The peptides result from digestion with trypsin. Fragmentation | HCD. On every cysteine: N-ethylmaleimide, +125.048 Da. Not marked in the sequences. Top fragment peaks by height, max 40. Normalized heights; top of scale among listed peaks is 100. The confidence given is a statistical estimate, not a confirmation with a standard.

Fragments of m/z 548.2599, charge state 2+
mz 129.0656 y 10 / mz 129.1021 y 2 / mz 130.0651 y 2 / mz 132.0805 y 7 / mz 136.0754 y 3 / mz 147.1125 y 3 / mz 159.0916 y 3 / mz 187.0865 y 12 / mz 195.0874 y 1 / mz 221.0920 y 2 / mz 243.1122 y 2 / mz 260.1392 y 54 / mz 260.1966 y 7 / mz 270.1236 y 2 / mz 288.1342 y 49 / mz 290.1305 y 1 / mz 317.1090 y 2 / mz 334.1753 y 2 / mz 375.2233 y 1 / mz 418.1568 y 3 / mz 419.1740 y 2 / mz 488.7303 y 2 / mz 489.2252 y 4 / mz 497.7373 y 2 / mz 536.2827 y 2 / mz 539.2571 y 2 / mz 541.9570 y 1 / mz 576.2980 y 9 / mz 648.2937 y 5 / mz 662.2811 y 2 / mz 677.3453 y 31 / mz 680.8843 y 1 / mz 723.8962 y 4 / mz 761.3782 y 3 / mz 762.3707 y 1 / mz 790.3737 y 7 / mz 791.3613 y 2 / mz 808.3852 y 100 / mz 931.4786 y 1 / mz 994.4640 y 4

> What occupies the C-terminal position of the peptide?
K (lysine).

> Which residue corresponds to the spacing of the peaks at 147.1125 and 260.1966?
The gap amounts to 113.0841; the matching residue is leucine or isoleucine (L/I) at residue mass 113.0841.

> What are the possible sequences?
  TWMTSNDIK (secure)

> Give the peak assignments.
y1	147.1125
y2	260.1966
y3	375.2233
y5	576.2980
y6	677.3453
y7	808.3852
y8	994.4640
y8++	497.7373
b2	288.1342
b3	419.1740
y1-H2O	129.1021
y7-H2O	790.3737
y7-NH3	791.3613
y8-H2O++	488.7303
y8-NH3++	489.2252
b2-H2O	270.1236
a2	260.1392
parent-H2O++	539.2571
SND internal	317.1090
TSND internal	418.1568
immonium W	159.0916

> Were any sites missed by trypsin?
None.